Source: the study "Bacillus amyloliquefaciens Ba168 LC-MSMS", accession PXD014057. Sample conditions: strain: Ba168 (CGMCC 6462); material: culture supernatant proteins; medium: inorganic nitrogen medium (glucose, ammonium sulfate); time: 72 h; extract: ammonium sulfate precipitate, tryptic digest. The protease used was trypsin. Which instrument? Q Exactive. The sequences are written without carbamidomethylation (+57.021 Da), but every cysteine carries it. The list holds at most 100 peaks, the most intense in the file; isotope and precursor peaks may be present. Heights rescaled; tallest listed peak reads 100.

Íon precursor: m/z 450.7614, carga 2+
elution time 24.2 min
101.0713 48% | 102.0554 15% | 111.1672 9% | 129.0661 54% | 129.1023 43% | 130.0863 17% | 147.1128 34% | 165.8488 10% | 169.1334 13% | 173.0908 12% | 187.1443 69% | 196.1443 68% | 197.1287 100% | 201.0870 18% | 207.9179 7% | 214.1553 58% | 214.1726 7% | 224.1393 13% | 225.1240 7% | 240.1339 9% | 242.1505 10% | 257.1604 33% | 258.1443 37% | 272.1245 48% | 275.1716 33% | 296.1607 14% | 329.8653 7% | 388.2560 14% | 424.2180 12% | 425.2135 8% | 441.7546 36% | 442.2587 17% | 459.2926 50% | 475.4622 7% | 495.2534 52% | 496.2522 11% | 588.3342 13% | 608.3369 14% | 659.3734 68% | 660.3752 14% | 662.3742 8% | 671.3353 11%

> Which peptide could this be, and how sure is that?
{"QIAEALQK": 0.99}

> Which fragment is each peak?
101.0713 a1, 102.0554 E immonium, 129.1023 y1-18, 130.0863 y1-17, 147.1128 y1, 173.0908 internal-AE-28, 201.0870 internal-AE, 214.1553 a2, 224.1393 b2-18, 225.1240 b2-17, 242.1505 b2, 257.1604 y2-18, 258.1443 y2-17, 272.1245 internal-AEA, 275.1716 y2, 296.1607 b3-17, 388.2560 y3, 424.2180 b4-18, 441.7546 prec-18^2, 442.2587 prec-18^2 iso1, 459.2926 y4, 495.2534 b5-18, 496.2522 b5-18 iso1, 588.3342 y5, 608.3369 b6-18, 659.3734 y6, 660.3752 y6 iso1

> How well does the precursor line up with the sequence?
The mass error is +0.7 ppm, as the calculated m/z is 450.7611.